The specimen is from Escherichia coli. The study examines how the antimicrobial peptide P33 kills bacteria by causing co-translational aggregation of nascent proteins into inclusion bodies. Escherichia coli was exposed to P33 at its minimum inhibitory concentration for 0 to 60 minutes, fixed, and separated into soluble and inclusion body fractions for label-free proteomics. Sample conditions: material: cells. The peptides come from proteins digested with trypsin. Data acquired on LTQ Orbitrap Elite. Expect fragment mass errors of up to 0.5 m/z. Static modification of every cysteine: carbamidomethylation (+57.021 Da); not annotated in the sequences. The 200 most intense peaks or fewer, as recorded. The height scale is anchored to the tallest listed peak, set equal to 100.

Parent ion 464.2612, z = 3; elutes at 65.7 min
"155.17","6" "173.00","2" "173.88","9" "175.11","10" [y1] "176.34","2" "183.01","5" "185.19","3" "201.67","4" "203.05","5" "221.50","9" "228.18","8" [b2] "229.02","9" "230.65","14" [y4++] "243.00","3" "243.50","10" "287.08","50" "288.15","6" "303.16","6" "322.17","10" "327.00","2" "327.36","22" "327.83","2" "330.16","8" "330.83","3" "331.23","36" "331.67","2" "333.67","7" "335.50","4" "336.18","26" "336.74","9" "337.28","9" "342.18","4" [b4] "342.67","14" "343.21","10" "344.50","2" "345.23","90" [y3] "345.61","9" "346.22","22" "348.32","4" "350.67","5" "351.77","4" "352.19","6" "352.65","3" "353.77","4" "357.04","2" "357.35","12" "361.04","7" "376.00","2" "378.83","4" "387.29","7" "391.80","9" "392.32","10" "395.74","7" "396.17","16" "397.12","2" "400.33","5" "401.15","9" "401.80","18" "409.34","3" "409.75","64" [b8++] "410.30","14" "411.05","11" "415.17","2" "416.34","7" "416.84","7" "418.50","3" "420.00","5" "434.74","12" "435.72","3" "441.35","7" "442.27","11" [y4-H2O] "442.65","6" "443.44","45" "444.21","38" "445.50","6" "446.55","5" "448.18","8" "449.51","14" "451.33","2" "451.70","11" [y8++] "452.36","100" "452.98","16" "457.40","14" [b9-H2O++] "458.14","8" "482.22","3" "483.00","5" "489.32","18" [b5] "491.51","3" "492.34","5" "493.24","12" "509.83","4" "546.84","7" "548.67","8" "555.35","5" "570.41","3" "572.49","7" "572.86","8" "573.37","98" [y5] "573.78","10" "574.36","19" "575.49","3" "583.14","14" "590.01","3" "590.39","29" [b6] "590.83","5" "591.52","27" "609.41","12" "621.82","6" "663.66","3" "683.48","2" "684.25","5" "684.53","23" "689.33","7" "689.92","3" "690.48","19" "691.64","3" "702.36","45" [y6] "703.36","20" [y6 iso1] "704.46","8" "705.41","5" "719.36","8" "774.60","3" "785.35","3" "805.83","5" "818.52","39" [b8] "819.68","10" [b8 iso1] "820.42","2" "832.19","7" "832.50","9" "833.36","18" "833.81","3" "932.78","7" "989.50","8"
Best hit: VKGGFTVELN[Deamidated]GIR 0.90
Modifications: deamidation on N10
Molecular formula: C62H103N17O19
Monoisotopic mass: 1389.7616 Da
Intensity explained: 31%
Protein: Small ribosomal subunit protein bS1 (rpsA, P0AG69)
Protein positions: 116-128
Observed mass: 1389.762 Da
Stretches of unproven order: V1-K2, G11-I12